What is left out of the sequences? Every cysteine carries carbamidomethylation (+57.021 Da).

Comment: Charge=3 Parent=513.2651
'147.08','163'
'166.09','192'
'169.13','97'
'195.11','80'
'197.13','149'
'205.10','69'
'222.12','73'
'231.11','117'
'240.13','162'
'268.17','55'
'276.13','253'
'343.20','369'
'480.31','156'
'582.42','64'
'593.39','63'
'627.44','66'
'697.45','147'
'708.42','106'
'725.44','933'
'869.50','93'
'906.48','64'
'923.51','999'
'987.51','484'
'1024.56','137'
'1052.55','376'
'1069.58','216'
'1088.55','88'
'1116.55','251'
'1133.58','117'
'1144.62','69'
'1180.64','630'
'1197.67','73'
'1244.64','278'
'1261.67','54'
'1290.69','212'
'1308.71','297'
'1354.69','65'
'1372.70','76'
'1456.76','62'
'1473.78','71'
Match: RRAILDM(ox)DEKQF
Certainty: fairly high, 90%
Mods: oxidation on M7
Precursor mass error: +1.0 ppm
Cleavages seen: 5 of 11
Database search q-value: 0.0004
Protein: Proteasome activator complex subunit 3 (psme-3, Q95PZ7)
Protein positions: 197-208
Protein's organism: Caenorhabditis elegans
Measured neutral mass: 1536.773 Da
Residues the ladder does not order: R1-D6, M7-D8
Peak identities: 166.09 [y1]; 276.13 [y2-H2O]; 480.31 [b4-NH3]; 593.39 [b5-NH3]; 697.45 [a6]; 708.42 [b6-NH3]; 725.44 [b6]; 923.51 [b8-CH4SO]; 987.51 [b8]; 1052.55 [b9-CH4SO]; 1088.55 [a9]; 1116.55 [b9]; 1180.64 [b10-CH4SO]; 1244.64 [b10]; 1308.71 [b11-CH4SO]; 1354.69 [b11-H2O]; 1372.70 [b11]

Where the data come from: In terms of species, the sample is from Caenorhabditis elegans. Sample details: strain: syp-4::ha(ie29); gfp::cosa-1(meIs8); genotype: HA-tagged SYP-4, GFP-tagged COSA-1; material: meiotic nuclei from germline; time: young adult (48 hours after L1); medium: peptone-enriched nematode growth medium with E. coli OP50; treatment: bait: anti-HA antibody (SYP-4::HA); extract: anti-HA immunoprecipitation, in-gel digestion. Proteins were cut into peptides with chymotrypsin.